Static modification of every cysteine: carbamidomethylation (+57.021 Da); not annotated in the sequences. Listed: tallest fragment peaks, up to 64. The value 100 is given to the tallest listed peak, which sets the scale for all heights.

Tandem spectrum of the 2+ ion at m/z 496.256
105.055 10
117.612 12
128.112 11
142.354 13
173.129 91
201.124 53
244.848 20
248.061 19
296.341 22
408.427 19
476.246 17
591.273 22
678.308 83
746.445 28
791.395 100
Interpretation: SLLSN[Deamidated]SVN[Deamidated]R, 99%
PTMs: deamidation on N5 and deamidation on N8
Calculated monoisotopic mass: 990.4982 Da
Residues the ladder does not order: S1-L2, S6-R9
Assignments: y4 476.246 | y5 591.273 | y6 678.308 | y7 791.395 | b2 201.124 | a2 173.129

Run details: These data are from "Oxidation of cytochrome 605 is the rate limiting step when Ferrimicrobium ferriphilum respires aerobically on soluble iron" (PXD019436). organism=Ferrimicrobium acidiphilum DSM 19497. The peptides come from proteins digested with trypsin. Mass spectrometer Orbitrap Fusion, fragmentation HCD.